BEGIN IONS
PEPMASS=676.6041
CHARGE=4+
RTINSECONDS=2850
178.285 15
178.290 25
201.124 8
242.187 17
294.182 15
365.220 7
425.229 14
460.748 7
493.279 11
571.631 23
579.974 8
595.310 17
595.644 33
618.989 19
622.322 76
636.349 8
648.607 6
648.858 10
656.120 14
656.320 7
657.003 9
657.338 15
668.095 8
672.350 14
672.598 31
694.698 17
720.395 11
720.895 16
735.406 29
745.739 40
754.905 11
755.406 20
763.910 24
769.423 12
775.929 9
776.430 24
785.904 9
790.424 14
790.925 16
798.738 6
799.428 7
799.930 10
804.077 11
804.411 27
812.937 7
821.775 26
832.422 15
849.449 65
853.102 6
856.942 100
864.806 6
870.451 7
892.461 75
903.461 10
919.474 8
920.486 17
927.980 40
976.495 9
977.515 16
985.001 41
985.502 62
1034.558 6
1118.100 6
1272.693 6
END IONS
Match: AAQLHIQITAHSPASADAANIEQAFK
Certainty: 99%
Alternative assignments: none
Formula: C118H187N35O38
Monoisotopic mass: 2702.3776 Da
Explained intensity: 76%
Bond coverage: 13 of 25
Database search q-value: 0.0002
Protein: Glycine cleavage system transcriptional repressor (gcvR, P0A9I3)
Protein positions: 138-163
Taxon: Escherichia coli
Observed mass: 2702.387 Da
Order not shown by the fragments: A1-S12, P13-A14
Peak identities:
294.18: y2
365.22: y3
425.23: y7 2+
460.75: y8 2+
493.28: y4
571.63: b17 3+
595.31: b18 3+
595.64: b18 3+ isotope
618.99: b19 3+
622.32: y5
636.35: b12 2+
657.00: b20 3+
657.34: b20 3+ isotope
672.35: prec-NH3 4+
672.60: prec-NH3 4+ isotope
694.70: b21 3+
720.40: b14 2+
720.90: b14 2+ isotope
735.41: y6
754.91: b15-H2O 2+
755.41: b15-H2O 2+ isotope
763.91: b15 2+
790.42: b16-H2O 2+
790.93: b16-H2O 2+ isotope
799.43: b16 2+
799.93: b16 2+ isotope
804.08: b24 3+
804.41: b24 3+ isotope
832.42: y7-NH3
849.45: y7
853.10: b25 3+
856.94: b17 2+
892.46: b18 2+
903.46: y8-NH3
919.47: b19-NH3 2+
920.49: y8
927.98: b19 2+
976.50: b20-NH3 2+
985.00: b20 2+
985.50: b20 2+ isotope

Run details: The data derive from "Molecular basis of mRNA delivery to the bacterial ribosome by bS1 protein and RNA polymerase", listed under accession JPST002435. Organism of origin: Escherichia coli. Recorded for this sample: fraction: peptide SEC fraction 7. Proteins were cut into peptides with trypsin. Acquisition: HCD on Orbitrap Fusion Lumos.